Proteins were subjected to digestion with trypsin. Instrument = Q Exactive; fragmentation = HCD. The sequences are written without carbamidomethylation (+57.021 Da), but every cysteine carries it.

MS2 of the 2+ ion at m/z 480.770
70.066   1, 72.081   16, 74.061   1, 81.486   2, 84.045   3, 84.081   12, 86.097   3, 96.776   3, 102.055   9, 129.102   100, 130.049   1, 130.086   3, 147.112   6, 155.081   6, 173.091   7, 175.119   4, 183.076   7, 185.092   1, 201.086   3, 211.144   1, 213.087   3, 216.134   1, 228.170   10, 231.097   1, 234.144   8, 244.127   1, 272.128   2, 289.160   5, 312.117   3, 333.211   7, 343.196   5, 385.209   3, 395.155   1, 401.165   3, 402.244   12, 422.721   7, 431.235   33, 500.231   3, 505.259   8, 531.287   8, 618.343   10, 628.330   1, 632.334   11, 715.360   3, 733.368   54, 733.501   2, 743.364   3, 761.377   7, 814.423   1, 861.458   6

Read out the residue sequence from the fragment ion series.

The precursor's neutral mass is 959.525 Da, given m/z 480.770 and charge 2+.

y ions: C-terminus first, starting mass water plus a proton (19.018):
y1 147.112: +128.094 = K
y2 234.144: +87.032 = S
y3 333.211: +99.067 = V
y5 505.259: +172.048 = a gap that fits D + G (order open)
y6 618.343: +113.084 = L/I
y7 733.368: +115.025 = D
y8 861.458: +128.090 = K
From the final y ion to the whole peptide (MH+): 99.07 = V

The b series is read from the N-terminus and starts from a proton (1.007):
b2 228.170: +227.163 = a gap that fits K + V (order open)
b3 343.196: +115.026 = D
b 628.330: +285.134 = a gap that fits E + R, or V + W (order open)
b 814.423: +186.093 = a gap that fits W, or S + V (order open)
From the last b ion up to MH+ less water: 128.10 = K

Together the steps give VKDL(172.048 Da)VSK, with each open stretch written as its mass. Mass does not tell L from I, so L stands for either.

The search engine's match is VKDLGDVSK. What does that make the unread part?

Gap 172.048 -> GD (172.048)
Calculated mass 959.529 Da; observed 959.525 Da.

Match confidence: 0.99
Annotated peaks: 72.081 -> imm(V); 84.081 -> imm(K-NH3); 86.097 -> imm(L/I); 129.102 -> y1-H2O; 130.086 -> y1-NH3; 147.112 -> y1; 211.144 -> b2-NH3; 216.134 -> y2-H2O; 228.170 -> b2; 234.144 -> y2; 244.127 -> y5-H2O++; 333.211 -> y3; 343.196 -> b3; 385.209 -> internal LGDV; 401.165 -> internal DLGD; 422.721 -> y8-NH3++; 431.235 -> y8++; 505.259 -> y5; 618.343 -> y6; 628.330 -> b6; 715.360 -> y7-H2O; 733.368 -> y7; 814.423 -> b8; 861.458 -> y8